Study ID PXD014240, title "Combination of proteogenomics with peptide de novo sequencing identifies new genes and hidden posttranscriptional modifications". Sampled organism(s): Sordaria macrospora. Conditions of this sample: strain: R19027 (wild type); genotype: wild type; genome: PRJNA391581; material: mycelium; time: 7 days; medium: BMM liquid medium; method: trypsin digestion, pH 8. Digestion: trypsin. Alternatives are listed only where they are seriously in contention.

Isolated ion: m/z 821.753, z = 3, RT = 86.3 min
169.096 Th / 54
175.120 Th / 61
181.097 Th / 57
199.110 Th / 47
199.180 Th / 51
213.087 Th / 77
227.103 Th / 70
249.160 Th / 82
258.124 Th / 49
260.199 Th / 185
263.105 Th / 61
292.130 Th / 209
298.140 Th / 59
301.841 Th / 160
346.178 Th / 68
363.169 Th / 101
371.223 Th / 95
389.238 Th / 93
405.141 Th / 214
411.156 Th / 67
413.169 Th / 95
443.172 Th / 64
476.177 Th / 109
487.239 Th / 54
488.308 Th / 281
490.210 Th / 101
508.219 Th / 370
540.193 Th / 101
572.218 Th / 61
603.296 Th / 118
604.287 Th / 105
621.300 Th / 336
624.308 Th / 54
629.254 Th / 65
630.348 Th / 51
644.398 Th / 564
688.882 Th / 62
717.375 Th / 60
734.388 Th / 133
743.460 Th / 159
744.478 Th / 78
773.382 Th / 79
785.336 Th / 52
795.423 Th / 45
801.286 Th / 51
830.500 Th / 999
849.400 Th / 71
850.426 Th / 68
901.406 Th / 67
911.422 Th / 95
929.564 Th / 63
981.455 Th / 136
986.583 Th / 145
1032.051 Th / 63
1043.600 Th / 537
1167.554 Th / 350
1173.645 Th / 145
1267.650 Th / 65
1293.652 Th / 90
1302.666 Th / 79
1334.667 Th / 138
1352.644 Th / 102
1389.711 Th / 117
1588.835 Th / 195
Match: ISYWAIDPESEEGGVSVGVVELK
Est. probability: 0.90
Modifications: none | Molecular formula: C111H171N25O38 | Calculated monoisotopic mass: 2462.2217 Da | Matched intensity: 53% | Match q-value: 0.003 | Taxon: Sordaria macrospora | Cleavage: one end was not made by the enzyme | Order not shown by the fragments: I1-A5, P8-E12, G18-V19, L22-K23
Interpreted peaks: internal DP = 213.09, internal PE = 227.10, internal WA = 258.12, y2 = 260.20, b3-H2O = 346.18, y3-H2O = 371.22, y3 = 389.24, internal PESE = 443.17, y4 = 488.31, internal SYWA = 508.22, internal PESEE = 572.22, b5-H2O = 603.30, b5 = 621.30, y6 = 644.40, b6 = 734.39, y7 = 743.46, y8 = 830.50, b7 = 849.40, y9 = 929.56, y10 = 986.58, y11 = 1043.60